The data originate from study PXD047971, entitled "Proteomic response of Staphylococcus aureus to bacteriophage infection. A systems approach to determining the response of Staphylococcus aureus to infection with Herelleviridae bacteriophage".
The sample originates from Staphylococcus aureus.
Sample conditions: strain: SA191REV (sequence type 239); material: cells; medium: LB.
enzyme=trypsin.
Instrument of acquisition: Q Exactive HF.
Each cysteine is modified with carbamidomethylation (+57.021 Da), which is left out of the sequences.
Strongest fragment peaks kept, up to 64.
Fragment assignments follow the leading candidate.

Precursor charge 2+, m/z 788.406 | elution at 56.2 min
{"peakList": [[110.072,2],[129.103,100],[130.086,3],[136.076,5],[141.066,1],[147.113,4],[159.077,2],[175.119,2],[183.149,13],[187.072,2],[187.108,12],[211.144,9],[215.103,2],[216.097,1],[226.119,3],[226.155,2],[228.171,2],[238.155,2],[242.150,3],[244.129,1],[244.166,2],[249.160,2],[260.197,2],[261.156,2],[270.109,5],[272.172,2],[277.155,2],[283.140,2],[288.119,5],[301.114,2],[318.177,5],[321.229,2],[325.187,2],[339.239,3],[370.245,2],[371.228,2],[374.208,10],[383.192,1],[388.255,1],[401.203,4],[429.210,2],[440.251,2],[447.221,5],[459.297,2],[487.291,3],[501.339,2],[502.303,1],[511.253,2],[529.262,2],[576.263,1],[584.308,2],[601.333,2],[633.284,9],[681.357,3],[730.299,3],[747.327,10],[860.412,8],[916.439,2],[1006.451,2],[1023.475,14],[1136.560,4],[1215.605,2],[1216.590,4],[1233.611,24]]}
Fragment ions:
mz,ion
129.103,y1-H2O
130.086,y1-NH3
136.076,immonium Y
147.113,y1
187.108,a2
215.103,b2
244.129,y2-NH3
261.156,y2
301.114,internal NGE
318.177,y3
325.187,b3-H2O
339.239,internal KPI
374.208,internal PIY
429.210,y4-H2O
440.251,b4
447.221,y4
487.291,internal PIYL
502.303,internal KPIY
576.263,y5
601.333,internal PIYLN
633.284,y6
681.357,y12^2
730.299,y7-NH3
747.327,y7
860.412,y8
1006.451,y9-NH3
1023.475,y9
1136.560,y10
1215.605,y11-H2O
1216.590,y11-NH3
1233.611,y11
Top hit: DVKPIYLNGEEGNK (prob. 0.99)
Calculated monoisotopic mass: 1574.7940 Da
Explained intensity: 74%